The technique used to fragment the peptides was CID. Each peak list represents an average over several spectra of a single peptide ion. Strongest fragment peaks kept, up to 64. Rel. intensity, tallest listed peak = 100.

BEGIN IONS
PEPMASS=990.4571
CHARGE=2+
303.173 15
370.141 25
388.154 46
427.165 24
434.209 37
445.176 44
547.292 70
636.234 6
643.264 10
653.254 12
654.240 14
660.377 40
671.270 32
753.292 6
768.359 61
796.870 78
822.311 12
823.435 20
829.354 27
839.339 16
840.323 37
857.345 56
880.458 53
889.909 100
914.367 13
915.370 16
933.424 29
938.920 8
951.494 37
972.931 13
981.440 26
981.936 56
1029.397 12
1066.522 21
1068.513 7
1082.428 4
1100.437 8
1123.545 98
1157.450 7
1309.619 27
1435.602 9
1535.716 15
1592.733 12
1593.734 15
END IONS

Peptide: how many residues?
17 residues.

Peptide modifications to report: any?
Modifications to report: none.

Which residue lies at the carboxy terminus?
R = arginine.

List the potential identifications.
  NSWGPEWGDAGYILMQR, 99%

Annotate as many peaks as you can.
303.17 = y2; 434.21 = y3; 547.29 = y4; 660.38 = y5; 823.44 = y6; 880.46 = y7; 951.49 = y8; 1066.52 = y9; 1123.55 = y10; 1309.62 = y11; 1535.72 = y13; 768.36 = y13^2+; 1592.73 = y14; 796.87 = y14^2+; 889.91 = y15^2+; 933.42 = y16^2+; 388.15 = b3; 445.18 = b4; 671.27 = b6; 857.35 = b7; 914.37 = b8; 1029.40 = b9; 1100.44 = b10; 1157.45 = b11; 370.14 = b3-H2O; 427.17 = b4-H2O; 653.25 = b6-H2O; 654.24 = b6-NH3; 839.34 = b7-H2O; 840.32 = b7-NH3; 1082.43 = b10-H2O; 829.35 = a7; 981.44 = precursor-H2O^2+; 981.94 = precursor-NH3^2+; 1593.73 = y14 isotope